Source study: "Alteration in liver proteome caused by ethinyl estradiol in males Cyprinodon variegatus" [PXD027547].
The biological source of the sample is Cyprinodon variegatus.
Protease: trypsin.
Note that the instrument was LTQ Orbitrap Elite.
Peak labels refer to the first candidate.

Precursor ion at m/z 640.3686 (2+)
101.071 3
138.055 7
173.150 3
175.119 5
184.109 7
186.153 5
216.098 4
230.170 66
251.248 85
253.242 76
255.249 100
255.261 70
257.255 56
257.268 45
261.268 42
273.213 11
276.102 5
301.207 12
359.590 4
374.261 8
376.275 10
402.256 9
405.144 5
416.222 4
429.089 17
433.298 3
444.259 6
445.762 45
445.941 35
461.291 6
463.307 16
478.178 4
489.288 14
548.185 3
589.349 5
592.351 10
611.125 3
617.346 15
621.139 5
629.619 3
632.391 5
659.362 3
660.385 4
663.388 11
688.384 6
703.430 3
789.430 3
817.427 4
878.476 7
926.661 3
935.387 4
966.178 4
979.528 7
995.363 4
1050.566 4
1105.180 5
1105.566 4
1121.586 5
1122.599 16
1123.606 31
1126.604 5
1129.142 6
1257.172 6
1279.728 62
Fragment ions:
376.275: y1 +K[TMT6plex]
463.307: y2 +S
592.351: y3 +E
663.388: y4 +A
878.476: y6 +SQ
979.528: y7 +T
301.207: b1 +[TMT6plex]-A
402.256: b2 +T
489.288: b3 +S
617.346: b4 +Q
688.384: b5 +A
817.427: b6 +E
273.213: a1
374.261: a2
461.291: a3
589.349: a4
660.385: a5
789.430: a6
1279.728: precursor
101.071: immonium Q
230.170: intact tag
Top candidate: [TMT6plex]-ATSQAESK[TMT6plex]
Posterior probability: 90%
Elemental formula: C48[13C]8H96N12[15N]2O19; Monoisotopic mass: 1278.7185 Da; Precursor error: +3.2 ppm; Backbone bonds with an ion: 7 of 7